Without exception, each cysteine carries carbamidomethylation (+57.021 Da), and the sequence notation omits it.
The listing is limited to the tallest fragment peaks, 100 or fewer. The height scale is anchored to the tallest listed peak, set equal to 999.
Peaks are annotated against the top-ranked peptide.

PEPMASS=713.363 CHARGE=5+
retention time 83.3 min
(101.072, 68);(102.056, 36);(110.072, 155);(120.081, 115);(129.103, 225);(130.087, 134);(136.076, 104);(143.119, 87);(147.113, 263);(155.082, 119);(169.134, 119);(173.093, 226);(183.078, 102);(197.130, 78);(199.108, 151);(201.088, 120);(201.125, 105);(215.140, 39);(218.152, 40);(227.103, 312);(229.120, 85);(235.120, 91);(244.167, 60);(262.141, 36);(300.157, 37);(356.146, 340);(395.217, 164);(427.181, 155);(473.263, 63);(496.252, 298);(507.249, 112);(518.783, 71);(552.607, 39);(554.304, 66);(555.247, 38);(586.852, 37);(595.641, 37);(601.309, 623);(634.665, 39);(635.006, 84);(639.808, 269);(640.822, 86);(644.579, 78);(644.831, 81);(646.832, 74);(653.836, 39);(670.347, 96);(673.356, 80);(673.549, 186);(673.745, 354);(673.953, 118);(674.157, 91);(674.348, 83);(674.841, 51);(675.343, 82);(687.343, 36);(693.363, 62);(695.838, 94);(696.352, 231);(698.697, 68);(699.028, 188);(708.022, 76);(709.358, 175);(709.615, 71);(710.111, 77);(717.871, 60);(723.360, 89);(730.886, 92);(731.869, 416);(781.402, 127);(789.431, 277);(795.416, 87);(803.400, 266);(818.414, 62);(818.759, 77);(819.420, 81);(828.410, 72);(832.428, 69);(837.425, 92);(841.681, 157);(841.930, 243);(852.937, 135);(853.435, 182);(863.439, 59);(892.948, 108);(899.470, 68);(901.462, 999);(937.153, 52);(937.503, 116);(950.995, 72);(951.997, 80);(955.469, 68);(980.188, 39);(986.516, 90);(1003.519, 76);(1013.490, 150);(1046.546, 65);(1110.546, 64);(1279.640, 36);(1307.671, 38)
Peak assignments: 147.11: y1 +K; 262.14: y2 +D; 496.25: y4 +PH; 789.43: y7 +PPV; 395.22: y7 2+; 803.40: y14 2+; 852.94: y15 2+ +V; 901.46: y16 2+ +P; 601.31: y16 3+; 951.00: y17 2+ +V; 986.52: y18 2+ +A; 201.09: b2 +EA; 427.18: b4 +PE; 129.10: y1-H2O; 130.09: y1-NH3; 675.34: y6-NH3; 892.95: y16-NH3 2+; 183.08: b2-H2O; 102.06: a1; 173.09: a2; 356.15: internal PEE; 101.07: immonium Q; 110.07: immonium H; 853.44: y15 2+ iso1
Candidates, best first:
1. EAPEEAQLDRPGQGIAVPVGEAHRHEPPVPHDK	high, 90%
Modifications: none; Chemical formula: C154H240N48O50; Matched intensity: 41%; Protein match: Solute carrier family 38 member 10 (SLC38A10, Q9HBR0); Species: Homo sapiens; Measured neutral mass: 3561.779 Da

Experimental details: In terms of species, the sample is from Homo sapiens. Conditions of this sample: method: Q Exactive, LC-MS/MS. The protein sample was treated with trypsin for digestion. Fragmentation = HCD.